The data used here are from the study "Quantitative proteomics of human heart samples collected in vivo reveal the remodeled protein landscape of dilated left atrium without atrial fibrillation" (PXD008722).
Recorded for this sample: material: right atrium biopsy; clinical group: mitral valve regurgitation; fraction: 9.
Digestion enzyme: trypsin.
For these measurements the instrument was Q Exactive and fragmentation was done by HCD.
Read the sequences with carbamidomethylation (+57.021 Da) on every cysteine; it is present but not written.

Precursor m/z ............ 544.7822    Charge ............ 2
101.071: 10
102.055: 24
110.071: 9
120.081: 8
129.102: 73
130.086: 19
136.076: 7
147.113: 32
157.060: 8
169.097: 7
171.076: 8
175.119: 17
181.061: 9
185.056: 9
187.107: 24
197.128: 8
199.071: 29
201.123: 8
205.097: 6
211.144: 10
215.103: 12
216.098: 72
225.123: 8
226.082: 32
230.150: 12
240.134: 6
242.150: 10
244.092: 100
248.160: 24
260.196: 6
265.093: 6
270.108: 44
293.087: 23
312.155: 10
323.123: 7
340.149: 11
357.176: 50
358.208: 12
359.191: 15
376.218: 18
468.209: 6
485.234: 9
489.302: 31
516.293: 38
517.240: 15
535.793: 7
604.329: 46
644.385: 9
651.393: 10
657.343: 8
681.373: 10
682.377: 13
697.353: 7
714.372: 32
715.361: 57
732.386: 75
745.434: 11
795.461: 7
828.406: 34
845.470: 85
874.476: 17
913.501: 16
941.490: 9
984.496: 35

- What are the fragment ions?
  - y1 +K, 147.11
- y2 +T, 248.16
- y3 +Q, 376.22
- y4 +L, 489.30
- y5 +D, 604.33
- y6 +Q, 732.39
- y7 +I, 845.47
- b2 +NE, 244.09
- b3 +I, 357.18
- b4 +Q, 485.23
- y1-H2O, 129.10
- y1-NH3, 130.09
- y2-H2O, 230.15
- y3-H2O, 358.21
- y3-NH3, 359.19
- y6-H2O, 714.37
- y6-NH3, 715.36
- b2-H2O, 226.08
- b3-NH3, 340.15
- b4-NH3, 468.21
- a2, 216.10
- IQ internal, 242.15
- immonium Q, 101.07
- immonium E, 102.06

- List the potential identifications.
  NEIQDLQTK
Certainty: 99%

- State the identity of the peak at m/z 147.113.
  Identity of m/z 147.113: y1 - the last residue (K), charge 1+.